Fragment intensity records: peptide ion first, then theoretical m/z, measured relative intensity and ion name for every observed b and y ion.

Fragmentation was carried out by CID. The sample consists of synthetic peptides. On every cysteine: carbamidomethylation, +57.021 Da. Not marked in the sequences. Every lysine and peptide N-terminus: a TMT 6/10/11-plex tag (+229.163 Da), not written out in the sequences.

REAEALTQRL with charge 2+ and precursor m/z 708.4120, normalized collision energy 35
288.2030	1	y2+
386.2713	13	b1+
416.2616	2	y3+
450.2610	2	b6++
500.7849	4	b7++
515.3139	6	b2+
517.3093	3	y4+
564.8141	8	b8++
586.3510	7	b3+
630.3933	24	y5+
642.8647	100	b9++
701.4304	32	y6+
715.3936	20	b4+
786.4307	3	b5+
830.4730	3	y7+
899.5148	7	b6+
901.5101	13	y8+
1000.5625	2	b7+
1030.5527	18	y9+
1128.6211	6	b8+

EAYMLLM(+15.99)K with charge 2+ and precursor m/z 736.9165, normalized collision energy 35
359.2128	57	b1+
375.2433	1	y4++
376.2757	55	y1+
430.2499	63	b2+
522.2952	3	y6++
523.3112	56	y2+
593.3132	92	b3+
636.3952	60	y3+
724.3537	77	b4+
749.4792	30	y4+
837.4378	98	b5+
880.5198	52	y5+
950.5219	100	b6+
1043.5831	43	y6+
1097.5573	32	b7+
1114.6202	45	y7+

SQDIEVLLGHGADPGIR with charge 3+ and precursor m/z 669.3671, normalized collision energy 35
411.7145	2	y8++
440.2252	1	y9++
442.2773	82	y4+
560.2878	4	b3+
685.3628	4	y7+
689.8801	4	b11++
723.9068	1	y14++
725.3986	4	b12++
782.9120	100	b13++
802.4144	5	b5+
822.4217	2	y8+
879.4431	5	y9+
901.4828	6	b6+
916.4912	2	b16++
992.5272	1	y10+
1014.5669	5	b7+
1127.6510	4	b8+
1184.6724	4	b9+

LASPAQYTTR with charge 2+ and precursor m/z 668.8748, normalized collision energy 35
276.1666	4	y2+
343.2543	53	b1+
377.2143	3	y3+
414.2914	46	b2+
501.3234	58	b3+
540.2776	7	y4+
598.3762	3	b4+
739.3734	4	y6+
797.4719	55	b6+
836.4261	71	y7+
923.4581	56	y8+
960.5352	25	b7+
994.4952	100	y9+
1061.5829	12	b8+
1162.6306	12	b9+

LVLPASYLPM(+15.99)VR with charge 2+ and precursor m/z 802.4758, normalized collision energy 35
343.2543	44	b1+
441.2311	6	y7++
442.3227	77	b2+
518.2755	6	y4+
525.2761	1	y9++
555.4067	100	b3+
631.3596	3	y5+
652.4595	2	b4+
723.4966	6	b5+
794.4229	3	y6+
810.5287	4	b6+
881.4550	5	y7+
952.4921	3	y8+
973.5920	10	b7+
1049.5448	99	y9+
1086.6760	36	b8+
1162.6289	31	y10+
1261.6973	22	y11+
1429.8326	3	b11+

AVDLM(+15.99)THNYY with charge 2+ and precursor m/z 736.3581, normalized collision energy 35
301.2073	2	b1+
400.2757	2	b2+
459.1874	1	y3+
507.2680	13	b7++
515.3027	28	b3+
564.2895	61	b8++
596.2463	7	y4+
628.3867	5	b4+
645.8211	100	b9++
697.2940	7	y5+
775.4221	10	b5+
876.4698	10	b6+
957.4135	12	y7+
1013.5287	10	b7+
1072.4404	1	y8+
1171.5088	1	y9+

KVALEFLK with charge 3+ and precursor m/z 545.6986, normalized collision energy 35
188.6415	2	y1++
245.1835	2	y2++
294.2177	16	b1++
343.7519	37	b2++
376.2757	41	y1+
379.2704	88	b3++
435.8125	59	b4++
475.2996	4	y6++
489.3598	40	y2+
500.3338	100	b5++
524.8339	1	y7++
573.8680	46	b6++
587.4281	3	b1+
630.4100	21	b7++
636.4282	52	y3+
686.4965	2	b2+
757.5336	3	b3+
765.4708	28	y4+
870.6177	3	b4+
878.5549	20	y5+
949.5920	9	y6+
999.6603	5	b5+
1048.6604	3	y7+
1146.7288	2	b6+
1259.8127	1	b7+

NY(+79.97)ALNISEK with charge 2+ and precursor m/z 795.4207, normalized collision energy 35
344.2131	16	b1+
376.2757	57	y1+
505.3183	25	y2+
587.2428	24	b2+
592.3503	100	y3+
658.2799	30	b3+
705.4344	46	y4+
771.3640	41	b4+
819.4774	47	y5+
885.4069	59	b5+
932.5614	27	y6+
998.4910	68	b6+
1003.5985	29	y7+
1085.5229	3	b7+
1214.5656	31	b8+
1246.6282	21	y8+

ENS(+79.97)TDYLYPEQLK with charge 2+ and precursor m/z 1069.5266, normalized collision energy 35
359.2128	4	b1+
376.2757	10	y1+
473.2557	6	b2+
489.3598	6	y2+
617.4184	11	y3+
741.3018	3	b4+
746.4610	2	y4+
843.5137	100	y5+
856.3287	26	b5+
1006.5771	47	y6+
1019.3920	10	b6+
1119.6611	13	y7+
1132.4761	19	b7+
1282.7245	50	y8+
1295.5394	34	b8+
1397.7513	6	y9+
1498.7991	13	y10+
1521.6348	3	b10+
1649.6934	1	b11+
1665.7975	4	y11+
1762.7775	3	b12+

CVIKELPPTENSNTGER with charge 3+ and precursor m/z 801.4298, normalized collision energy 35
390.2009	3	b1+
480.3093	5	b4++
489.2693	3	b2+
544.8306	80	b5++
552.7495	3	y10++
601.2758	100	y11++
602.3533	16	b3+
649.8990	5	b7++
663.3057	1	y6+
748.9492	1	b9++
777.3486	5	y7+
813.4705	3	b10++
870.4919	2	b11++
900.9681	3	y14++
906.3912	3	y8+
914.0079	1	b12++
957.5101	4	y15++
959.6112	1	b4+
971.0294	2	b13++
1007.4388	7	y9+
1088.6538	7	b5+
1104.4916	11	y10+
1114.5853	6	b16++
1201.7379	56	b6+
1314.6284	3	y12+

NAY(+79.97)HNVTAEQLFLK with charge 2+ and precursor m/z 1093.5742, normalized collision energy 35
344.2131	7	b1+
376.2757	31	y1+
415.2502	6	b2+
489.3598	18	y2+
589.8528	1	y8++
636.4282	23	y3+
655.2924	1	b9++
658.2799	13	b3+
696.4084	1	y10++
719.3217	7	b10++
749.5123	14	y4+
764.9379	3	y11++
775.8637	8	b11++
795.3388	9	b4+
849.3979	100	b12++
877.5709	22	y5+
886.4527	3	y12++
905.9399	7	b13++
909.3818	16	b5+
921.9713	5	y13++
1006.6135	33	y6+
1008.4501	35	b6+
1077.6505	28	y7+
1109.4978	7	b7+
1178.6982	35	y8+
1180.5349	5	b8+
1277.7666	16	y9+
1309.5775	21	b9+
1391.8096	13	y10+
1437.6361	11	b10+
1528.8685	13	y11+
1550.7202	13	b11+
1697.7886	13	b12+
1771.8982	4	y12+
1810.8727	14	b13+
1842.9353	7	y13+

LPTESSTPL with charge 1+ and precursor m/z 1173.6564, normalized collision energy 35
343.2543	4	b1+
541.3547	3	b3+
670.3973	16	b4+
757.4293	12	b5+
831.4094	15	y8+
844.4614	23	b6+
945.5090	100	b7+
1042.5618	2	b8+

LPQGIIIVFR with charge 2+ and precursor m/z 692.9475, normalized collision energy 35
343.2543	36	b1+
421.2558	1	y3+
521.8240	4	y9++
534.3398	2	y4+
568.3656	2	b3+
625.3871	4	b4+
647.4239	5	y5+
738.4711	7	b5+
760.5080	1	y6+
817.5294	7	y7+
851.5552	9	b6+
945.5880	2	y8+
964.6393	6	b7+
1042.6407	100	y9+
1063.7076	5	b8+
1210.7761	4	b9+

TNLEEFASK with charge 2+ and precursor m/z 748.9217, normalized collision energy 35
331.2179	18	b1+
376.2757	39	y1+
445.2608	38	b2+
463.3078	60	y2+
534.3448	56	y3+
558.3448	39	b3+
681.4133	100	y4+
687.3875	95	b4+
810.4559	78	y5+
816.4301	89	b5+
939.4985	70	y6+
963.4985	48	b6+
1034.5356	53	b7+
1052.5825	39	y7+
1121.5676	28	b8+
1166.6255	48	y8+